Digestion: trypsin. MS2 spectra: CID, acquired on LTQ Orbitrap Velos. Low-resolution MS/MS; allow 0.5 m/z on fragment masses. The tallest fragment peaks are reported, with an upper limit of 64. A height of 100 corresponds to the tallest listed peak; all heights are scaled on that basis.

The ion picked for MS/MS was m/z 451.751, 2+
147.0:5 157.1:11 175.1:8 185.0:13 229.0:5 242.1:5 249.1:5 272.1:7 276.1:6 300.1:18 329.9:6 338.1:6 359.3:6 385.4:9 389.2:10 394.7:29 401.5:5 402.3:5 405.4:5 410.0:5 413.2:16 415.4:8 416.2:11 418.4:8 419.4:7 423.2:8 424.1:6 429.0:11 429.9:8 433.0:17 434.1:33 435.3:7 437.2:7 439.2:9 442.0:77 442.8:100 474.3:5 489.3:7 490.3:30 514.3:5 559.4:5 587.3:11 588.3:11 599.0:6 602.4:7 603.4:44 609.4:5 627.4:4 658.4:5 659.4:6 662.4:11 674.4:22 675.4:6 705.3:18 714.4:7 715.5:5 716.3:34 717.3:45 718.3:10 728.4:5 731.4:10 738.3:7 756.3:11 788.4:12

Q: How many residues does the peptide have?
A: Peptide length = 10 residues.

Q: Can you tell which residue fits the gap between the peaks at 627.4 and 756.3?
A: A residue mass of 129.0, that of glutamate (E), matches the observed gap of 128.9.

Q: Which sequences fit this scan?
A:
1) GGGGALTLEK: 99%

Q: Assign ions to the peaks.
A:
y1	147.0
y2	276.1
y3	389.2
y4	490.3
y5	603.4
y6	674.4
y7	731.4
y8	788.4
y8 2+	394.7
y9 2+	423.2
b4	229.0
b5	300.1
b6	413.2
b7	514.3
b8	627.4
b9	756.3
y7-NH3	714.4
b8-H2O	609.4
b9-H2O	738.3
a5	272.1
precursor-H2O 2+	442.8
y6 M+1	675.4

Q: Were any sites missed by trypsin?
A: No, none.

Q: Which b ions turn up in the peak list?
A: b4, b5, b6, b7, b8 and b9.

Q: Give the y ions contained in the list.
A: y1, y2, y3, y4, y5, y6, y7, y8 and y9.